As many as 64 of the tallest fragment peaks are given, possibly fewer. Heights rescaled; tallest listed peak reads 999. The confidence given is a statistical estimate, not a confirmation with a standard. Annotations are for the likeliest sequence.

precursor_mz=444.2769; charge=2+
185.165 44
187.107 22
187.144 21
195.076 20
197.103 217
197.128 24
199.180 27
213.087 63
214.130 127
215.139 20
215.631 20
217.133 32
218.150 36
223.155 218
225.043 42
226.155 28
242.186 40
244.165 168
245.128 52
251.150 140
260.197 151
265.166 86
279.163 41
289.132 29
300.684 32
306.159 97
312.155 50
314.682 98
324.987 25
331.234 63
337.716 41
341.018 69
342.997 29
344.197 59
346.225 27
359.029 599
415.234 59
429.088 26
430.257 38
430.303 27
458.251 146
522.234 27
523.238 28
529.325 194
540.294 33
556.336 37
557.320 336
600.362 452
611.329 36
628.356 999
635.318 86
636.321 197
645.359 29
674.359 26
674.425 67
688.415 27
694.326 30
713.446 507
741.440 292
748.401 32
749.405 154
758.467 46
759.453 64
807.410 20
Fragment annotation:
ion	m/z
y2 +LK	260.197
y3 +A	331.234
y4 +V	430.303
y6 +PF	674.425
y6++	337.716
b2 +GR	214.130
b4 +PF	458.251
b5 +V	557.320
b5++	279.163
b6 +A	628.356
b6++	314.682
b7 +L	741.440
y2-H2O	242.186
b2-NH3	197.103
b5-NH3	540.294
b6-NH3	611.329
a4	430.257
a5	529.325
a6	600.362
a7	713.446
PFV internal	344.197
PFVA internal	415.234
Sequences that fit:
  GRPFVALK, almost certain, 99%
Modified residues: none | Chemical formula: C42H70N12O9 | Intensity explained: 59% | Protein's organism: Chlorobaculum tepidum | Neutral mass: 886.539 Da | Residues whose order the peaks leave open: G1-R2, P3-F4

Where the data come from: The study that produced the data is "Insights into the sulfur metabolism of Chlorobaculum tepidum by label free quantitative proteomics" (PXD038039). The sample analysed here came from Chlorobaculum tepidum TLS. Conditions of this sample: material: whole cell lysate; time: 40 hours post incubation. The digesting enzyme was trypsin. Peptides were fragmented with HCD.